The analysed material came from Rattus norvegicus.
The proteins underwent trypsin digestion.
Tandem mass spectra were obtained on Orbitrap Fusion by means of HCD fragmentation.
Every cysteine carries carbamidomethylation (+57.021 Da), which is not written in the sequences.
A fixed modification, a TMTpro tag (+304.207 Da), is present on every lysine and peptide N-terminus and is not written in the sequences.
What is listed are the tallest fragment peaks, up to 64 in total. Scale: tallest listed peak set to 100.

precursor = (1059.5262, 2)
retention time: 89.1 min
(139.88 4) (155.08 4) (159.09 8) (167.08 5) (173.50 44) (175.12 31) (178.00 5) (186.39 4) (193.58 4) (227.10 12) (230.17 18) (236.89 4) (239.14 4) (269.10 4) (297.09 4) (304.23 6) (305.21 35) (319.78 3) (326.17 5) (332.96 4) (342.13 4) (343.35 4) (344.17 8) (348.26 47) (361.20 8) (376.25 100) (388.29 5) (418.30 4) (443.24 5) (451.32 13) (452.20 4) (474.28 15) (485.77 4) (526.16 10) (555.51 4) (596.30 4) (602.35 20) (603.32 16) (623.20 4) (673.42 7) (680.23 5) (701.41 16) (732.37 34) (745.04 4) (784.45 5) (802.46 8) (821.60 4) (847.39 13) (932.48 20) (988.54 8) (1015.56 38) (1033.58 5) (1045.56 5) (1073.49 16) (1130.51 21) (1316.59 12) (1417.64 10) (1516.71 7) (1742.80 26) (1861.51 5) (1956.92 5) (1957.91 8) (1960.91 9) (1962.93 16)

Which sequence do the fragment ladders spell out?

The precursor's neutral mass is 2117.038 Da, given m/z 1059.5262 and charge 2+.

y ladder as read from the C-terminus, with water plus a proton (19.018) as the base:
y1 175.12: +156.10 = R
y2 361.20: +186.08 = W
y3 474.28: +113.08 = L/I
y4 603.32: +129.04 = E
y5 732.37: +129.05 = E
y6 847.39: +115.02 = D
y8 1073.49: +226.10 = maybe E + P; order not shown
y9 1130.51: +57.02 = G
y10 1316.59: +186.08 = W
y11 1417.64: +101.05 = T
y12 1516.71: +99.07 = V
y14 1742.80: +226.09 = maybe E + P; order not shown
Whole peptide (MH+) minus the last y ion: 375.25 = A with the terminal +304.21

b series, read from the N-terminus, beginning at a proton (1.007):
b1 376.25: +375.24 = A with the terminal +304.21
b3 602.35: +226.10 = maybe E + P; order not shown
b4 701.41: +99.06 = V
b5 802.46: +101.05 = T
b6 988.54: +186.08 = W
b7 1045.56: +57.02 = G

So far the sequence reads A[gap 226.10]VTWG[gap 226.10]DEELWR, with masses in place of the unread parts. L is written for L/I.

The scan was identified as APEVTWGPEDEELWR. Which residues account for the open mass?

226.10 = PE (calculated 226.095)
226.10 = PE (calculated 226.095)
The whole peptide comes to 2117.039 Da, against 2117.038 measured.

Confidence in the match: 99%
Fragment ions: GP internal (155.08) | imm. W (159.09) | y1 (175.12) | PE internal (227.10) | tag ion (305.21) | PEV internal (326.17) | PED internal (342.13) | y2-17 (344.17) | a1 (348.26) | y2 (361.20) | b1 (376.25) | y3 (474.28) | b3 (602.35) | y4 (603.32) | a4 (673.42) | b4 (701.41) | y5 (732.37) | b5-18 (784.45) | b5 (802.46) | y6 (847.39) | b6 (988.54) | b7 (1045.56) | y8 (1073.49) | y9 (1130.51) | y10 (1316.59) | y11 (1417.64) | y12 (1516.71) | y14 (1742.80)